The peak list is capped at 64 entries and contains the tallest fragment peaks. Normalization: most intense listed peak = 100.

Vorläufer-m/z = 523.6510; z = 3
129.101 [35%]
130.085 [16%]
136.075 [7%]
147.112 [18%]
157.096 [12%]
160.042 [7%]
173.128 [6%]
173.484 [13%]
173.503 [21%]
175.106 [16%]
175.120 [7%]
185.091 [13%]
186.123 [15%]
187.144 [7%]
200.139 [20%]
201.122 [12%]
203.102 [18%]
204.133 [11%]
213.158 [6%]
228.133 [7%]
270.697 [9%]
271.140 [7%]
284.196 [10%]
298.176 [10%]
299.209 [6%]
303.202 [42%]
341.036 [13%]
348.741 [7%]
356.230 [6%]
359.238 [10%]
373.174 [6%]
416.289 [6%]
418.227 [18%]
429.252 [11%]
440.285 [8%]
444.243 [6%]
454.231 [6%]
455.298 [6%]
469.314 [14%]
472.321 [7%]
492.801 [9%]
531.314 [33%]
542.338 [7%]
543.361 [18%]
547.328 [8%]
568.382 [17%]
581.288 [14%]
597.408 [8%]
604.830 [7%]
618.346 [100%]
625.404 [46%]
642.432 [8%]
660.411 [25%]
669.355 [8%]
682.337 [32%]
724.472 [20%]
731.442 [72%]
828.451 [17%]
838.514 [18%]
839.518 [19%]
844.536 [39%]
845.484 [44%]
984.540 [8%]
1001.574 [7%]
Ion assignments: {"y1-H2O": 129.101, "y1-NH3": 130.085, "y1": 147.112, "internal VG": 157.096, "internal LS-CO": 173.128, "b2": 186.123, "internal NL-CO": 200.139, "internal LS": 201.122, "internal LV": 213.158, "internal NL": 228.133, "internal GVN": 271.140, "internal LGL": 284.196, "b3": 299.209, "y3": 303.202, "b4": 356.230, "internal SLDG": 373.174, "y4": 418.227, "b5": 469.314, "y5": 531.314, "b6": 568.382, "a7": 597.408, "y6": 618.346, "b7": 625.404, "b8": 724.472, "y8-NH3": 828.451, "b9": 838.514, "b9+i": 839.518, "y8": 845.484, "y10-NH3": 984.540, "y10": 1001.574}
Shortlist:
1) GKLGLVGVNLSLDGVK - 0.99
Mods: none
Chemical formula: C70H125N19O21
Calculated mass: 1567.9297 Da
Share of listed intensity explained: 56%
Backbone bonds with an ion: 13 of 15
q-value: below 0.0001
Taxon: Mus musculus
Likely also present: TTLALMIVGK/2 at m/z 523.82, with b2 203.102, y2 204.133, y4 416.289, y5 547.328, y6 660.411, y8 844.536

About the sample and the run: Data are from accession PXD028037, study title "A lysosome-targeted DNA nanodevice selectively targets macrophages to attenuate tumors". Species of origin: Mus musculus. Proteolytic enzyme: trypsin. Data were collected with HCD fragmentation on Orbitrap Fusion Lumos.